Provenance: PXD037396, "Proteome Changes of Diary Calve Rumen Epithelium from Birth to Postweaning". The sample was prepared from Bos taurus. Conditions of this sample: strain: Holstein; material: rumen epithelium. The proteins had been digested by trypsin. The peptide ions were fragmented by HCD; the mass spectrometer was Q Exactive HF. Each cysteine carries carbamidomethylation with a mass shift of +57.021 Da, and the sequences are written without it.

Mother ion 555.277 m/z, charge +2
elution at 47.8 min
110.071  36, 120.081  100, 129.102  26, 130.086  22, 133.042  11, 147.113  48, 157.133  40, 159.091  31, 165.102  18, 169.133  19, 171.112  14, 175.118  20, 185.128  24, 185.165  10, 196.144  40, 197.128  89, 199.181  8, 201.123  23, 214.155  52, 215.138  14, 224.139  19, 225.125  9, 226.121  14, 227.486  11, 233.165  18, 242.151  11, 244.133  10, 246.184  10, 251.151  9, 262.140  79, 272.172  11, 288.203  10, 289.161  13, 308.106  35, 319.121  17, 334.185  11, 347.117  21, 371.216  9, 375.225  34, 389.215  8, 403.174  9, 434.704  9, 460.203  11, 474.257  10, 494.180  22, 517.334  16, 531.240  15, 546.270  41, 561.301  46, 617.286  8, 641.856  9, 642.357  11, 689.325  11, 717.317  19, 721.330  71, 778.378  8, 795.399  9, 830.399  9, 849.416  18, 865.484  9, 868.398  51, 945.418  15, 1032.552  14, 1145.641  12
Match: QLFCWIDK
How sure: tentative
Competing matches: QLFCWLDK - tentative
The sequence fits with Ile and with Leu.
Measured neutral mass: 1108.539 Da
Annotation for the leading candidate: 120.081 is Imm-F; 262.140 is y2; 721.330 is y5; 214.155 is a2; 868.398 is y6; 147.113 is y1; 561.301 is y4; 546.270 is precursor-H2O++; 308.106 is int. FC; 375.225 is y3; 159.091 is Imm-W; 129.102 is y1-H2O; 130.086 is y1-NH3; 347.117 is int. CW; 717.317 is b5-H2O; 224.139 is b2-H2O; 319.121 is int. CW-CO; 531.240 is b4-H2O; 945.418 is b7-H2O; 460.203 is int. CWI; 133.042 is Imm-C(cam); 242.151 is b2; 244.133 is y2-H2O; 434.704 is y6++; 830.399 is b6-H2O; 225.125 is b2-NH3; 389.215 is b3